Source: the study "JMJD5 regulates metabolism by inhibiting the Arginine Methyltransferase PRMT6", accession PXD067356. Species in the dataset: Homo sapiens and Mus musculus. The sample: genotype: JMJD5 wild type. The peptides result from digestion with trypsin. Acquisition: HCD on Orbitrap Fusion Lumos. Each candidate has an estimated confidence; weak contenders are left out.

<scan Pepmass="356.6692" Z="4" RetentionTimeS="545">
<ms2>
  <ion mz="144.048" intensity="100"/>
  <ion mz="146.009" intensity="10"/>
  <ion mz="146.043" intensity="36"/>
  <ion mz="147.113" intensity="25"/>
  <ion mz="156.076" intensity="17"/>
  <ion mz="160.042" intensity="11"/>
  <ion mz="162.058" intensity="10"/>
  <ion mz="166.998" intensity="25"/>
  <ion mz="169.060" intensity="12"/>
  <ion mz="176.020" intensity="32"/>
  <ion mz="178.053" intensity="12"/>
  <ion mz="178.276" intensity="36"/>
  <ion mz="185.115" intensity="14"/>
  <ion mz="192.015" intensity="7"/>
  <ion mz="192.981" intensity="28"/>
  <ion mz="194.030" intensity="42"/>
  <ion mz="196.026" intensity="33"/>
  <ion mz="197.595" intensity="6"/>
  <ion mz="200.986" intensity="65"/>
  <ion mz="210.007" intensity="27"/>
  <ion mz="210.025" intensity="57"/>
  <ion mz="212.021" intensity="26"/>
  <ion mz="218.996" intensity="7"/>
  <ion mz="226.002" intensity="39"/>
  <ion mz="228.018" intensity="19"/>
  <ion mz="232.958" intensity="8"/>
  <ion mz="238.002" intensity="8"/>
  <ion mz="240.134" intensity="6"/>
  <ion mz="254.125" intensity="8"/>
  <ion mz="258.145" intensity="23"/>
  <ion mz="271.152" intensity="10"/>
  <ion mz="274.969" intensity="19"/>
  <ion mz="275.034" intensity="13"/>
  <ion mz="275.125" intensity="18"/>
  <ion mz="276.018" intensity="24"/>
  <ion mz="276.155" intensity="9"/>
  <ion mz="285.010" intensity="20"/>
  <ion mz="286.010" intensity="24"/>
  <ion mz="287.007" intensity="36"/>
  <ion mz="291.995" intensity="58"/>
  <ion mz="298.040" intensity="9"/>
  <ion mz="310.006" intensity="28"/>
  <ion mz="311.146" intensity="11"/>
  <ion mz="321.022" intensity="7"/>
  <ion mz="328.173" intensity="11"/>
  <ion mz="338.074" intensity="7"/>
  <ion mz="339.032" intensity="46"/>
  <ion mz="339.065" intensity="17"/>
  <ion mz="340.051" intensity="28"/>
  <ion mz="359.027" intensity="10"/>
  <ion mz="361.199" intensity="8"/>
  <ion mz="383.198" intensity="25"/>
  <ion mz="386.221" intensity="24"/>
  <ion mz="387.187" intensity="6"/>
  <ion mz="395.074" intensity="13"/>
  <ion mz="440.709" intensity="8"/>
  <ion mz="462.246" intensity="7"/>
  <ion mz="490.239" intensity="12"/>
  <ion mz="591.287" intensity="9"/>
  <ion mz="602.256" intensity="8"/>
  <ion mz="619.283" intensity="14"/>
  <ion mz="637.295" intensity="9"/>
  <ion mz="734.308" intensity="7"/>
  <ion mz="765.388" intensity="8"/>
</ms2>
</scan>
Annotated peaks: 147.113 [y1], 276.155 [y2], 765.388 [y6], 383.198 [y6^2+], 440.709 [y7^2+], 328.173 [b3], 258.145 [y2-18], 387.187 [y3-18], 311.146 [b3-17], 156.076 [b3-17^2+]
Suggested sequence: GNRESDGFREEK
Certainty: 90%
Elemental formula: C57H90N20O23; Theoretical neutral mass: 1422.6488 Da; Error: -0.8 ppm; Bond coverage: 5 of 11; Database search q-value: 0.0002